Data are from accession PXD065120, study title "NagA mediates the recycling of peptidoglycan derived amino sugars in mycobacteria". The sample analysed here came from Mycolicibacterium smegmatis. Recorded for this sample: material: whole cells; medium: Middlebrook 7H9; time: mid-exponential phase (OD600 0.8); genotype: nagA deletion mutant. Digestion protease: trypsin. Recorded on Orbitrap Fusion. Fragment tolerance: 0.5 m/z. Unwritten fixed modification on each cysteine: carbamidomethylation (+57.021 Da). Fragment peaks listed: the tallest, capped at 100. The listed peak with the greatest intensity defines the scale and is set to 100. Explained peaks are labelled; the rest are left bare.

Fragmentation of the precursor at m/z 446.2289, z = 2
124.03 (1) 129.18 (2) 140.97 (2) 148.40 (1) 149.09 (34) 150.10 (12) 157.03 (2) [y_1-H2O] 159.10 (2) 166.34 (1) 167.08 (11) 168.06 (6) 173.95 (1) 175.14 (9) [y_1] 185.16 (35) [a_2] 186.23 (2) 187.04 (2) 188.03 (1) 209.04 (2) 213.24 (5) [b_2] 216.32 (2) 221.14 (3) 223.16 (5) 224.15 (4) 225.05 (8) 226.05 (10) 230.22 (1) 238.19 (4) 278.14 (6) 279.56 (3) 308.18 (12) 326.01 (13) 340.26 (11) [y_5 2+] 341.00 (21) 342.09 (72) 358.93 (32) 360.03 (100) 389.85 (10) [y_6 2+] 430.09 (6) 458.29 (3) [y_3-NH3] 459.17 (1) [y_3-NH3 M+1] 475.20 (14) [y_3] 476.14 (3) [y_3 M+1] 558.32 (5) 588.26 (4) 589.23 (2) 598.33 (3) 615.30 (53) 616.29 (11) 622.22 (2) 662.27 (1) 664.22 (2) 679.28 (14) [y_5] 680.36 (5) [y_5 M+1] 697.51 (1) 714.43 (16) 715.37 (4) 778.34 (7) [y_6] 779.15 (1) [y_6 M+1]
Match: IVGM[Oxidation]HYR
Est. probability: 99%
Other contenders: none close
Precursor mass error: -0.0 ppm; Share of listed intensity explained: 20%; From protein: UPF0336 protein MSMEG_1340 (MSMEG_1340, A0QS40); Residues: 7-13; Precursor neutral mass: 890.443 Da; Order not shown by the fragments: G3-M4, H5-Y6